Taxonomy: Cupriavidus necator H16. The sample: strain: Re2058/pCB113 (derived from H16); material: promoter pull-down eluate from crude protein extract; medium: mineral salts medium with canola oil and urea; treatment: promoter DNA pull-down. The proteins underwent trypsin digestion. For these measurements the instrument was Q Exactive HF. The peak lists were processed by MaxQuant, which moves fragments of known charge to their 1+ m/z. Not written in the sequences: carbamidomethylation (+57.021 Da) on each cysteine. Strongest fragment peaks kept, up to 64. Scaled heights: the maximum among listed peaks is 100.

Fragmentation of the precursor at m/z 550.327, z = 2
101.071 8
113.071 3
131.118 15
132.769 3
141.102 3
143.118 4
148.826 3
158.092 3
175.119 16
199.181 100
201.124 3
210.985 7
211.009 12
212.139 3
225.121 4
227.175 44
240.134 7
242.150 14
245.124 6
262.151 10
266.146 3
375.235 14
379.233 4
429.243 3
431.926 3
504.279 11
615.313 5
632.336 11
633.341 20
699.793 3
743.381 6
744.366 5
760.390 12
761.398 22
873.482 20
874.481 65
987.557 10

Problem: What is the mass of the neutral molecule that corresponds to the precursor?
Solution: With 1.00728 as the proton mass, (m/z − 1.00728) × 2 = 1098.639 Da.

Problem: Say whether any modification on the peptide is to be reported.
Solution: Modifications to report: none.

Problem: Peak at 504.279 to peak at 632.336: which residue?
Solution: For a gap of 128.057, the match is glutamine (Q), with residue mass 128.059.

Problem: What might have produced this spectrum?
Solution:
#1 IILQQEISR (confidence 99%)

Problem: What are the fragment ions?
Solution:
175.119	y1 +R
262.151	y2 +S
375.235	y3 +I
504.279	y4 +E
632.336	y5 +Q
760.390	y6 +Q
873.482	y7 +L
227.175	b2 +II
158.092	y1-NH3
245.124	y2-NH3
615.313	y5-NH3
199.181	a2
201.124	int. IS
242.150	int. LQ
101.071	Imm-Q

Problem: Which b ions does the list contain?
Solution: b2.

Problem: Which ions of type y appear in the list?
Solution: y1, y2, y3, y4, y5, y6 and y7.

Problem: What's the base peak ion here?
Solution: Ion: a2. m/z: 199.181. Corresponds to the first 2 residues (II), charge 1+, minus CO.

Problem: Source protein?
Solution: DNA topoisomerase (topB, Q0K5G1), residues 766 to 774.